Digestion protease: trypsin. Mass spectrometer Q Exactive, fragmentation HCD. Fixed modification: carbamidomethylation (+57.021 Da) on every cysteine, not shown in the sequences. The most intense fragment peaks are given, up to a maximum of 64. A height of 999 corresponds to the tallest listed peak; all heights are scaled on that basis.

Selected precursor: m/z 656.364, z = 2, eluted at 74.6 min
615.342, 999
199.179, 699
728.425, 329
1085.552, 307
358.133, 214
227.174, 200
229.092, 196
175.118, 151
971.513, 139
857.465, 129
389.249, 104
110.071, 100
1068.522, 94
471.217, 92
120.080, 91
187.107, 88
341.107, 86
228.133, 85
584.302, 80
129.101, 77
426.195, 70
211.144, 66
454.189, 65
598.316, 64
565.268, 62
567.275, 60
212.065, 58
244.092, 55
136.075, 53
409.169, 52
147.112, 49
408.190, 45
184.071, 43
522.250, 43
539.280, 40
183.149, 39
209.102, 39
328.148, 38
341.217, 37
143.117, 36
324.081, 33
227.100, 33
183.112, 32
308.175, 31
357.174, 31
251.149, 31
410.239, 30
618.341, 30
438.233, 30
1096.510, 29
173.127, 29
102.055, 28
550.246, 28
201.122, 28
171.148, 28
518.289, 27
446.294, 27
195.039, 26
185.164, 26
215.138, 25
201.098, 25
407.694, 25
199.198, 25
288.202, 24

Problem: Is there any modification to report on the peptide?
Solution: No, there is none to report.

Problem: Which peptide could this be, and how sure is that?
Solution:
#1 IINNEIPETLR - 99%

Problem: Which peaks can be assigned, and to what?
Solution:
y1: 175.118
y2: 288.202
y3: 389.249
y4: 518.289
y5: 615.342
y5^2: 308.175
y6: 728.425
y7: 857.465
y8: 971.513
y9: 1085.552
b2: 227.174
b3: 341.217
b5: 584.302
y5-NH3: 598.316
y9-NH3: 1068.522
b4-NH3: 438.233
b5-NH3: 567.275
a2: 199.179
internal IP-CO: 183.149
internal NN-CO: 201.098
internal IP: 211.144
internal TL: 215.138
internal PE: 227.100
internal IN: 228.133
internal NN: 229.092
internal NE: 244.092
internal PET: 328.148
internal NEI: 357.174
internal NNE: 358.133
internal INNE: 471.217
E immonium: 102.055